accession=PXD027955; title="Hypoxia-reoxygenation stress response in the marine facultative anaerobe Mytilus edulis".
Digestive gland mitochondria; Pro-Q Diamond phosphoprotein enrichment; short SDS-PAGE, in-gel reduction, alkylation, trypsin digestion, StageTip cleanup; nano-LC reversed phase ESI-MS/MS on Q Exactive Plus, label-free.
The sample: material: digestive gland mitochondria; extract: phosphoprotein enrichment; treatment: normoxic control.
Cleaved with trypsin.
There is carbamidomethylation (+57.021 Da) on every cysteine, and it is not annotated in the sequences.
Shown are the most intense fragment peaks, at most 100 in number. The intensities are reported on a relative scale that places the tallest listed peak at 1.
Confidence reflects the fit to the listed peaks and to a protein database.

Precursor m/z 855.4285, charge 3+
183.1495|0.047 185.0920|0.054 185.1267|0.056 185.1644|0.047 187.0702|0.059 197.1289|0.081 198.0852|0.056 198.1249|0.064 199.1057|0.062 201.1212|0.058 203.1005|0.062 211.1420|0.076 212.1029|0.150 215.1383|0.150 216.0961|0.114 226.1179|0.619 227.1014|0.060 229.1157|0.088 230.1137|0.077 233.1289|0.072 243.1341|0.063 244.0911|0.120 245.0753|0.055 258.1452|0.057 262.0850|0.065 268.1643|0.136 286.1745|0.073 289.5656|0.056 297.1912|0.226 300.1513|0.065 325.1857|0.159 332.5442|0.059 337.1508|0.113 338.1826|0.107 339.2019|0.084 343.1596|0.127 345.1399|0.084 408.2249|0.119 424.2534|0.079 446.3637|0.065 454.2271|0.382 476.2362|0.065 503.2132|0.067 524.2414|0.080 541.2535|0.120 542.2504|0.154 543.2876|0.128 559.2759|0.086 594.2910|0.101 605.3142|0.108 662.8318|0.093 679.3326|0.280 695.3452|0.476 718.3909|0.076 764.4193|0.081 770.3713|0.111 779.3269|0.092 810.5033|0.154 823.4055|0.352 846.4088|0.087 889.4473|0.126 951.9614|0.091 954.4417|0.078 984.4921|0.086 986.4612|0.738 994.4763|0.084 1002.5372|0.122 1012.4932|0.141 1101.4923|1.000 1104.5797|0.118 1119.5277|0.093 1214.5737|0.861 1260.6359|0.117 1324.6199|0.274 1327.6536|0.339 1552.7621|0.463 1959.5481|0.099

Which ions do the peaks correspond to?
338.1826	y_2+
594.2910	y_4+
695.3452	y_5+
823.4055	y_6+
986.4612	y_7+
1101.4923	y_8+
1214.5737	y_9+
1327.6536	y_10+
1552.7621	y_12+
216.0961	b_2+
345.1399	b_3+
559.2759	b_5+
770.3713	b_8+
1012.4932	b_10+
889.4473	y_14-NH3++
198.0852	b_2-H2O+
541.2535	b_5-H2O+
542.2504	b_5-NH3+
994.4763	b_10-H2O+
984.4921	a_10+
197.1289	LT-H2O internal
198.1249	PQ-CO internal
199.1057	TP internal
201.1212	LD-CO internal
212.1029	PGG internal
215.1383	LT internal
226.1179	PQ internal
227.1014	EP internal
229.1157	LD internal
230.1137	QT internal
243.1341	EL internal
325.1857	PGGI internal
339.2019	PQI internal
454.2271	PGGIE internal

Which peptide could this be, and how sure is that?
QSELTPGGIEPQILDYQTQQYR - confident

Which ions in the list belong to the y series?
y2, y4, y5, y6, y7, y8, y9, y10 and y12.

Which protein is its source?
E1.3.3.6 (MEDL_12348, A0A8S3QSF4), residues 749 to 770.

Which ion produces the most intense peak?
The m/z 1101.4923 peak is y_8+, meaning the last 8 residues (DYQTQQYR), charge 1+.